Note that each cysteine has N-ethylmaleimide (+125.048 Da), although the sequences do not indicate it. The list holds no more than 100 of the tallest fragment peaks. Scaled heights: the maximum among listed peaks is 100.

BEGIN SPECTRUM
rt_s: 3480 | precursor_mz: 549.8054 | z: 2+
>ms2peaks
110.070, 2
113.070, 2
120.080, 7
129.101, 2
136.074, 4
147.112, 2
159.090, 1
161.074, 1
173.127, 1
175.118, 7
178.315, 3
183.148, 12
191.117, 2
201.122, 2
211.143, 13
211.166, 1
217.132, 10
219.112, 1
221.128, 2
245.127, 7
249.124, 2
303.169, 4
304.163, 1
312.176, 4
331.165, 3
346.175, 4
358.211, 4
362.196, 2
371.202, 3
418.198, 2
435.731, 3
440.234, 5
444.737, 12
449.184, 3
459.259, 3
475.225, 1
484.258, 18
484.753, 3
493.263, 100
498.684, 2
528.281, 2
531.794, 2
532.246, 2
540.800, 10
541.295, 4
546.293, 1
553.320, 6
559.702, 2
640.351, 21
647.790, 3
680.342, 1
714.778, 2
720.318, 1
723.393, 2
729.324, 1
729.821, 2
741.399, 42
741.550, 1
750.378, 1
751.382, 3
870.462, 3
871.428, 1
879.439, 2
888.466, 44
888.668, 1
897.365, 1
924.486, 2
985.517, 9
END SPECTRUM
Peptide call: LPFTSIQHR
Reliability: very high, 99%
Molecular formula: C50H79N15O13 | Error: -1.8 ppm | Share of listed intensity explained: 85% | Bonds covered: 8 of 8 | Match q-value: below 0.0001 | Source protein: Nuclear transport factor 2 (FGENESH: predicted gene_7.145, A0A061B070) | Position in protein: 56-64 | Protein's organism: Rhodotorula toruloides | Neutral mass: 1097.596 Da | Peptide ends: one end was not made by the enzyme | Residues the ladder does not order: none
Peaks accounted for: 493.263 = y8^2+; 888.466 = y7; 741.399 = y6; 640.351 = y5; 484.258 = y8-H2O^2+; 211.143 = b2; 183.148 = a2; 444.737 = y7^2+; 540.800 = precursor-H2O^2+; 217.132 = internal PF-CO; 985.517 = y8; 245.127 = internal PF; 175.118 = y1; 120.080 = imm(F); 553.320 = y4; 440.234 = y3; 358.211 = b3; 541.295 = precursor-NH3^2+; 312.176 = y2; 346.175 = internal PFT; 371.202 = y6^2+; 870.462 = y7-H2O; 435.731 = y7-H2O^2+; 459.259 = b4; 484.753 = y8-NH3^2+; 201.122 = internal SI; 221.128 = internal FT-CO; 924.486 = b8; 362.196 = y6-H2O^2+; 110.070 = imm(H); 249.124 = internal FT; 528.281 = b5-H2O; 723.393 = y6-H2O; 173.127 = internal SI-CO; 546.293 = b5

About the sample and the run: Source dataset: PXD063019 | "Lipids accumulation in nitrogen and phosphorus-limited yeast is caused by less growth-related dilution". Species listed for the study: Yarrowia lipolytica and Rhodotorula toruloides. Conditions of this sample: strain: IFO0880; material: cells; method: label-free data-dependent acquisition, Orbitrap Fusion Lumos. Proteolytic enzyme: trypsin. MS/MS fragmentation: HCD.